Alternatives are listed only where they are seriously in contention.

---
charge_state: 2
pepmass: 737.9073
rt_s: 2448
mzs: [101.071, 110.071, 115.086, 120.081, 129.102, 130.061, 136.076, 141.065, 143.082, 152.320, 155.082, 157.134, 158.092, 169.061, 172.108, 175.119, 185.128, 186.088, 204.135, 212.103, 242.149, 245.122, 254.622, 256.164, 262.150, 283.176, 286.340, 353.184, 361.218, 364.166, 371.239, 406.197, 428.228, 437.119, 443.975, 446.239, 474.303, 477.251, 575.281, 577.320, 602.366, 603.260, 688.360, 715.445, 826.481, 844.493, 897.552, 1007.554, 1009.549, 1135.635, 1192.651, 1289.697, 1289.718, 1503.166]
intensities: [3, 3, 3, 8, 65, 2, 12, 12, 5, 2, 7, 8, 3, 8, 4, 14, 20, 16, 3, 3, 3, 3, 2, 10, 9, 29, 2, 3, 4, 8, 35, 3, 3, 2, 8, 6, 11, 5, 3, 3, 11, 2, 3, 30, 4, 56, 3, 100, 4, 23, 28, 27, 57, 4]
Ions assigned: y1+ +R (175.119), y2+ +S (262.150), y3+ +V (361.218), y4+ +L (474.303), y5+ +Q (602.366), y6+ +L (715.445), y7+ +E (844.493), y8+ +Y (1007.554), y9+ +K (1135.635), y10+ +G (1192.651), y11+ +P (1289.718), b2+ +AN (186.088), y2-NH3+ (245.122), y7-H2O+ (826.481), b2-NH3+ (169.061), b8-H2O++ (428.228), a2+ (158.092), internal PG (155.082), internal NP (212.103), internal LQ (242.149), internal PGK (283.176), internal YEL (406.197), internal PGKY (446.239), internal PGKYE (575.281), imm(Q) (101.071), imm(Y) (136.076)
Possible peptides: {"ANPGKYELQLVSR": 0.99}
Theoretical neutral mass: 1473.7940 Da
Precursor mass error: +4.1 ppm
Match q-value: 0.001
Order taken from the database: A1-N2

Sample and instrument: Recorded for this sample: material: cell pellet. Enzyme used for proteolysis: trypsin. MS instrument: Q Exactive.